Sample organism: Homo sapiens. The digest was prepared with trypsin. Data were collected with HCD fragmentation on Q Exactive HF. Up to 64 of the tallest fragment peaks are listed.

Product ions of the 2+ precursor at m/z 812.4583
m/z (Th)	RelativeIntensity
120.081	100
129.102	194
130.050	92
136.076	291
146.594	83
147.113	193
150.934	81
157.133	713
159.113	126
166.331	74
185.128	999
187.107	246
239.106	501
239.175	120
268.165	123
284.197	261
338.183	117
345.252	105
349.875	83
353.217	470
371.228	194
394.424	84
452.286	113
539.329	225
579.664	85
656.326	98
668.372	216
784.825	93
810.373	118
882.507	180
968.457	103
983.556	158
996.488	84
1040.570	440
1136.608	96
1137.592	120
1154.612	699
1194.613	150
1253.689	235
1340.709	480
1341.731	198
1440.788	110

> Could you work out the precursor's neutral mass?
A neutral mass of 1622.902 Da follows from (m/z − 1.00728) × 2.

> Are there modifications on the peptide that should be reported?
Negative.

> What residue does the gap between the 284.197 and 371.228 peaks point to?
The gap amounts to 87.031; the matching residue is serine (S) at residue mass 87.032.

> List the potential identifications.
AIVSVNGTTIEGHVVK [0.99]

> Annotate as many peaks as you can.
b2: 185.128
a2: 157.133
y11: 1154.612
y13: 1340.709
b4-H2O: 353.217
y10: 1040.570
b3: 284.197
int. VS: 187.107
y12: 1253.689
y5: 539.329
y6: 668.372
b4: 371.228
y1-H2O: 129.102
y1: 147.113
y8: 882.507
y9: 983.556
int. VS-CO: 159.113
y11-NH3: 1137.592
b5-H2O: 452.286
y3: 345.252
y11-H2O: 1136.608